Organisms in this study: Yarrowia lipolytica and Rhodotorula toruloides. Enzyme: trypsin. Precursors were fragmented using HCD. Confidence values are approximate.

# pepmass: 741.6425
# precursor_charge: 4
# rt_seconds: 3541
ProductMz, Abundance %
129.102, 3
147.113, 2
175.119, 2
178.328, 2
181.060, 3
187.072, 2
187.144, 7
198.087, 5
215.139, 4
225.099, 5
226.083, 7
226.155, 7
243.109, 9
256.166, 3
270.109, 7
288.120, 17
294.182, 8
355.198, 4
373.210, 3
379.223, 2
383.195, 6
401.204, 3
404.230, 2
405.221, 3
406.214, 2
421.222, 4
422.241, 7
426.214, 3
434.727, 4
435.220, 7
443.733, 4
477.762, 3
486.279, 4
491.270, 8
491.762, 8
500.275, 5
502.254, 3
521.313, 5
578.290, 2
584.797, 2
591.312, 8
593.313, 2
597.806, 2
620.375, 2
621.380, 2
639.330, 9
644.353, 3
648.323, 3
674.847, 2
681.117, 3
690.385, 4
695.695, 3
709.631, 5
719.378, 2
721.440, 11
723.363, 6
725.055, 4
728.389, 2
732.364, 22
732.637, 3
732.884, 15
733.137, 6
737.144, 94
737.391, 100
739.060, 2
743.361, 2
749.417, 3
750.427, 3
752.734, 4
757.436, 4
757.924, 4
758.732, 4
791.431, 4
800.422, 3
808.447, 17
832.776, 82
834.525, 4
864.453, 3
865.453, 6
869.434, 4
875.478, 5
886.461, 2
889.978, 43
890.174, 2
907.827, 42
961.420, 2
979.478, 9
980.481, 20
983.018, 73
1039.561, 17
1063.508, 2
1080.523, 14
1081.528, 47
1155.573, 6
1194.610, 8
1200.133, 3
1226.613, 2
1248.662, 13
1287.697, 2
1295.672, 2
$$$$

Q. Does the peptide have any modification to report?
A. No modification to report.

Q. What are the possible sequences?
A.
1) QNPKPPSHLWYTARPTLNATVSSLER - 99%

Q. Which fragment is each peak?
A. {"175.119": "y1", "591.312": "y5", "690.385": "y6", "791.431": "y7", "1287.697": "y12", "644.353": "y12++", "757.924": "y14++", "808.447": "y15++", "889.978": "y16++", "983.018": "y17++", "1039.561": "y18++", "739.060": "y19+++", "1200.133": "y21++", "800.422": "y21+++", "1248.662": "y22++", "832.776": "y22+++", "875.478": "y23+++", "907.827": "y24+++", "681.117": "y24++++", "709.631": "y25++++", "243.109": "b2", "886.461": "b8", "443.733": "b8++", "500.275": "b9++", "593.313": "b10++", "674.847": "b11++", "725.055": "b19+++", "758.732": "b20+++", "225.099": "b2-H2O", "226.083": "b2-NH3", "732.364": "b7-NH3", "869.434": "b8-NH3", "434.727": "b8-H2O++", "435.220": "b8-NH3++", "491.270": "b9-H2O++", "491.762": "b9-NH3++", "584.797": "b10-NH3++", "737.144": "precursor-H2O++++", "737.391": "precursor-NH3++++", "187.144": "int TL-CO", "215.139": "int TL", "226.155": "int PK"}